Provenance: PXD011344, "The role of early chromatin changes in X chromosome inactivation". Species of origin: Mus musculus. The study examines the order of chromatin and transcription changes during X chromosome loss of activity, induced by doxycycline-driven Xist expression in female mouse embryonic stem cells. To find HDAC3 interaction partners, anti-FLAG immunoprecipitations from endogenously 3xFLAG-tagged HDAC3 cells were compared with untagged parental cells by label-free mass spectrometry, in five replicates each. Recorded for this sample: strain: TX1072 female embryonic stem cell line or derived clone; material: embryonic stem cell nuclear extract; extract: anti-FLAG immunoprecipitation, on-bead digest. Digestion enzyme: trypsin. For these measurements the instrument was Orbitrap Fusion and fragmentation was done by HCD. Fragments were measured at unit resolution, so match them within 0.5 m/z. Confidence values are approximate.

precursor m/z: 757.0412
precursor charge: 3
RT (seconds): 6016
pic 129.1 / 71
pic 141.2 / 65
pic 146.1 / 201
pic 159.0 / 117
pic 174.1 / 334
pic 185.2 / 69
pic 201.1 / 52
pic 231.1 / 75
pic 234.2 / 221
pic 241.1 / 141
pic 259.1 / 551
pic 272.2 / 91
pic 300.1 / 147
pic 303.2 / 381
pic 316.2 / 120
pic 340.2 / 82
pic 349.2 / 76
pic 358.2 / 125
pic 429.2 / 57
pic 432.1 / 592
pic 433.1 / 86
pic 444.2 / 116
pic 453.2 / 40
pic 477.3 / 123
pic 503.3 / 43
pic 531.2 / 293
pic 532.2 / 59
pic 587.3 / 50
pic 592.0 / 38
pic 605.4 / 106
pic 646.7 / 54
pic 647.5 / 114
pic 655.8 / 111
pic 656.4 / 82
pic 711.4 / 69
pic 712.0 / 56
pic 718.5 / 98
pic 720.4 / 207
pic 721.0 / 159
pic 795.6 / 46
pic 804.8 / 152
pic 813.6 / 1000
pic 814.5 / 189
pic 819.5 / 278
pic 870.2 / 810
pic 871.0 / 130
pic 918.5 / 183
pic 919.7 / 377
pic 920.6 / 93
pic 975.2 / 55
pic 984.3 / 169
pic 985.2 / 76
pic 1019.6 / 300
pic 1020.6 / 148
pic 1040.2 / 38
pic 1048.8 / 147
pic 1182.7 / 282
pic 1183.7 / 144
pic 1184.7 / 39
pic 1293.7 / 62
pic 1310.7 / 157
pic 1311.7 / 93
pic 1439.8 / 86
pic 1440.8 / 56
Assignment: (ac)-MEEVIWEQYTVTLQKDSK (very strong, 99%)
PTMs: acetylation on the N-terminus; Chemical formula: C101H157N23O34S; Theoretical neutral mass: 2268.0984 Da; Share of listed intensity explained: 72%; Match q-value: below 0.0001; Species: Mus musculus; Stretches of unproven order: S17-K18
Explained peaks:
- 129.1: y1-H2O
- 146.1: a1
- 159.0: imm. W
- 174.1: b1
- 234.2: y2
- 303.2: b2
- 349.2: y3
- 432.1: b3
- 433.1: b3 iso1
- 477.3: y4
- 503.3: a4
- 531.2: b4
- 532.2: b4 iso1
- 587.3: y5-H2O
- 592.0: y10++
- 605.4: y5
- 655.8: y11++
- 711.4: y12-H2O++
- 718.5: y6
- 720.4: y12++
- 813.6: y13++
- 819.5: y7
- 870.2: y14++
- 918.5: y8
- 919.7: y15++
- 975.2: y16-H2O++
- 984.3: y16++
- 1019.6: y9
- 1020.6: y9 iso1
- 1048.8: y17++
- 1182.7: y10
- 1183.7: y10 iso1
- 1293.7: y11-NH3
- 1310.7: y11
- 1311.7: y11 iso1
- 1439.8: y12
- 1440.8: y12 iso1